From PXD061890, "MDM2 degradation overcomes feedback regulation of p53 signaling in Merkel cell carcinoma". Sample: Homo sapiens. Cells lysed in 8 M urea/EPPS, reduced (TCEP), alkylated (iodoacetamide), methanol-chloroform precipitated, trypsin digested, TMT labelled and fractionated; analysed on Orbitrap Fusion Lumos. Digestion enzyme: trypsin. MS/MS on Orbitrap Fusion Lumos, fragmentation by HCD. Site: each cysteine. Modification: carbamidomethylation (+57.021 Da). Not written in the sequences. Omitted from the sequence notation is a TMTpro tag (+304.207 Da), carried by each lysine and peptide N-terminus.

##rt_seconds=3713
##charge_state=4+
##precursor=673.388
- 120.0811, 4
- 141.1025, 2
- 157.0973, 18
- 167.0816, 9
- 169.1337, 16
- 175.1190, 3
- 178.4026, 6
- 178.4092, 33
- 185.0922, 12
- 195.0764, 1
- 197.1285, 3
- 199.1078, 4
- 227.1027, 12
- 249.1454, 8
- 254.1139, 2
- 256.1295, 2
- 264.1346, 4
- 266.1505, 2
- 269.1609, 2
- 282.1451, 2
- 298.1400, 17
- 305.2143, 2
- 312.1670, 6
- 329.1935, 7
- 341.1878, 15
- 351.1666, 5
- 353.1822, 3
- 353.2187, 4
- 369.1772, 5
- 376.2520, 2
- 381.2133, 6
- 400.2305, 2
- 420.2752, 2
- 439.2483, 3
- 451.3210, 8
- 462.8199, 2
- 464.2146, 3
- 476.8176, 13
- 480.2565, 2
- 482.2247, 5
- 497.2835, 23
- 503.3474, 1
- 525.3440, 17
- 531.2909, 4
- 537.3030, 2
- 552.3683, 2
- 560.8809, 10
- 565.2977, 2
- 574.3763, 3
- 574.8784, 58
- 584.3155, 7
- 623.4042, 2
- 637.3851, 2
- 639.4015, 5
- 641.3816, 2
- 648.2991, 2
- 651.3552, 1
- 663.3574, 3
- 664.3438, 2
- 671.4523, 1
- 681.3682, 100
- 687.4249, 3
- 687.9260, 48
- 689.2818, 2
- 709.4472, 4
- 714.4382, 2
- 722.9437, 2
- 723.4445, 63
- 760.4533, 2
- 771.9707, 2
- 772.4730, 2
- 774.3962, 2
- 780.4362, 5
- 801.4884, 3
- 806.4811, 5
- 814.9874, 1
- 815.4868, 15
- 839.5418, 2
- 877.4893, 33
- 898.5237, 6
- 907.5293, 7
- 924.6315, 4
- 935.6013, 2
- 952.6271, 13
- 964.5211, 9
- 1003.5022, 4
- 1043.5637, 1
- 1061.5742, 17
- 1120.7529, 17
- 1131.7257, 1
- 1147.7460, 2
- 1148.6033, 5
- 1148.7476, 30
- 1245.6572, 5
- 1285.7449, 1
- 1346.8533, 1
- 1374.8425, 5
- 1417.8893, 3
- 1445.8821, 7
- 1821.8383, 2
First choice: RPLPALPVPEAPSPSPVPSPAPGR
Chance of being right: 99%
Modified residues: only the fixed ones
Matched intensity: 84%
Cleavages seen: 19 of 23
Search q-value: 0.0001
Precursor neutral mass: 2689.523 Da
Order taken from the database: R1-L3, P4-A5, P22-G23
Labelled peaks: 681.3682 y7, 723.4445 b11 2+, 574.8784 b8 2+, 687.9260 b10 2+, 877.4893 y9, 1148.7476 b8, 497.2835 y5, 157.0973 internal-PS-CO, 525.3440 b7 2+, 298.1400 internal-PEA, 1061.5742 y11, 1120.7529 a8, 169.1337 internal-PV-CO, 815.4868 b13 2+, 341.1878 y7 2+, 476.8176 b6 2+, 952.6271 b6, 185.0922 internal-PS, 227.1027 internal-PE, 964.5211 y10, 167.0816 internal-PS-H2O, 249.1454 y5 2+, 1445.8821 b11, 584.3155 y6, 907.5293 b15 2+, 329.1935 y3, 898.5237 b15-H2O 2+, 312.1670 y3-NH3, 381.2133 internal-PSPV, 482.2247 internal-PEAPS, 1374.8425 b10, 806.4811 b13-H2O 2+, 369.1772 internal-PSPS, 1245.6572 y13, 780.4362 y8, 1148.6033 y12, 199.1078 internal-PE-CO, 264.1346 internal-PSP-H2O, 924.6315 a6, 531.2909 y11 2+, 175.1190 y1, 663.3574 y7-H2O, 197.1285 internal-PV, 353.1822 internal-APSP, 439.2483 y9 2+, 1417.8893 a11, 565.2977 internal-PSPSPV, 420.2752 b5 2+, 282.1451 internal-PSP, 480.2565 y5-NH3, 664.3438 y7-NH3, 714.4382 b11-H2O 2+, 256.1295 internal-APS, 839.5418 b5, 772.4730 b12 2+ isotope, 771.9707 b12 2+, 266.1505 internal-PAP, 935.6013 b6-NH3, 305.2143 intact tag, 623.4042 b9 2+, 400.2305 y4, 671.4523 b3, 1043.5637 y11-H2O, 1131.7257 b8-NH3, 1346.8533 a10